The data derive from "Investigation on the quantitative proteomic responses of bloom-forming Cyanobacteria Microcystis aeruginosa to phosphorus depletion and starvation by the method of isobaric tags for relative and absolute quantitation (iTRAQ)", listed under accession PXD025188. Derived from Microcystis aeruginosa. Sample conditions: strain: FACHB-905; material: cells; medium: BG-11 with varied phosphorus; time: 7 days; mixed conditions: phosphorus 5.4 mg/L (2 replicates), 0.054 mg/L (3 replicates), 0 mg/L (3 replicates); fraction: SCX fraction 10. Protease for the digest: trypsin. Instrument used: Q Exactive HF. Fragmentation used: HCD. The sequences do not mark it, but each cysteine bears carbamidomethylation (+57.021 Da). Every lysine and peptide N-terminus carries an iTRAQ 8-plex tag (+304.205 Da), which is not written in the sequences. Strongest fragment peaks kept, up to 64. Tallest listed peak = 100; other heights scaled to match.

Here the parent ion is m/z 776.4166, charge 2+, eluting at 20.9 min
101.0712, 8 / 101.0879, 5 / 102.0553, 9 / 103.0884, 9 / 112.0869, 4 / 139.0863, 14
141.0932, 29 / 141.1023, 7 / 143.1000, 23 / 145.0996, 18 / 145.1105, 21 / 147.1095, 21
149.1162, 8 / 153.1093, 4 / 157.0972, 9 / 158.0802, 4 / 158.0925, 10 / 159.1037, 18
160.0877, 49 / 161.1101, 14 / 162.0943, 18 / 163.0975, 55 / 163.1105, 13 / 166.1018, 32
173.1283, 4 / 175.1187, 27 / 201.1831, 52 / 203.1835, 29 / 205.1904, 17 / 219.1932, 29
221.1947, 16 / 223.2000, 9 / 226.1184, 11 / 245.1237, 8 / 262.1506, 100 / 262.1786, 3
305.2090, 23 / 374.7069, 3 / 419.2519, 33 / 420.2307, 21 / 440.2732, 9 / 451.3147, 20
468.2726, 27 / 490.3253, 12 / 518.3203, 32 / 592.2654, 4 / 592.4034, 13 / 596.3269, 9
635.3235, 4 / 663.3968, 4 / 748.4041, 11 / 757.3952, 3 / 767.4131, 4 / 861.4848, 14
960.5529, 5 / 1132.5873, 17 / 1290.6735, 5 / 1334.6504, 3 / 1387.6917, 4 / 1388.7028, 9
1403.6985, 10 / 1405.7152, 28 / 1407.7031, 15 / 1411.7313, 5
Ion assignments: 175.1187 [y1], 262.1506 [y2], 592.2654 [y6], 1132.5873 [y11], 420.2307 [b1], 635.3235 [b3], 748.4041 [b4], 861.4848 [b5], 960.5529 [b6], 1290.6735 [b10], 158.0925 [y1-17], 245.1237 [y2-17], 767.4131 [p-18^2+], 112.0869 [imm. R-17], 305.2090 [whole tag]
ID: DNTIIVASGDSR, probability 0.99
Precursor mass error: -1.3 ppm
Cleavages seen: 7 of 11
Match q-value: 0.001
Species: Microcystis aeruginosa
Precursor neutral mass: 1550.819 Da